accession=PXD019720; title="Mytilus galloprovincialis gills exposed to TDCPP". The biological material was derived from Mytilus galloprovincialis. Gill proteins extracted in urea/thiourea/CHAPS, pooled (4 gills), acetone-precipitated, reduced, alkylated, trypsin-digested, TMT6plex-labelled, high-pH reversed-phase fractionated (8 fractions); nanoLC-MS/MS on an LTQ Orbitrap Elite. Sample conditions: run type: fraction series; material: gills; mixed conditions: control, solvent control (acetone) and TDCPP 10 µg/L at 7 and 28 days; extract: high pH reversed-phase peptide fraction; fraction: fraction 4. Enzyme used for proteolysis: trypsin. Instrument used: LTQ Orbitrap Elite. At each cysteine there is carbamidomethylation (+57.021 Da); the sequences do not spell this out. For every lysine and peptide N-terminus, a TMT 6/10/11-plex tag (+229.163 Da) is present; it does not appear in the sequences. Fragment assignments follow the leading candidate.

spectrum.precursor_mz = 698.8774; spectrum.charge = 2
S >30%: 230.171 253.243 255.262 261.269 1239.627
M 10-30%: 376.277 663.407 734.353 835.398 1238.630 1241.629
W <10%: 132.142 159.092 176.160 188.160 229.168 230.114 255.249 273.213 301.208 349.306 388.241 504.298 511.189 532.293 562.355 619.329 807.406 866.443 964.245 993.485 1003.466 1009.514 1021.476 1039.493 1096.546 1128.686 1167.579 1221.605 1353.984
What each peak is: y1 +K 376.277, y2 +W 562.355, y3 +T 663.407, y7 1009.514, y8 +S 1096.546, b1 +A 301.208, b2 +S 388.241, b4 +GS 532.293, b5 +S 619.329, b6 +D 734.353, b7 +T 835.398, b8 +W 1021.476, b8-H2O 1003.466, a1 273.213, a4 504.298, a7 807.406, a8 993.485, imm(W) 159.092, tag ion 230.171
First choice: ASGSSDTWK, 0.99
PTMs: only the fixed ones
Formula: C55[13C]8H99N13[15N]2O20
Error: +0.2 ppm
Share of listed intensity explained: 33%
Bonds covered: 7 of 8
Precursor neutral mass: 1395.740 Da
Residues the ladder does not order: G3-S4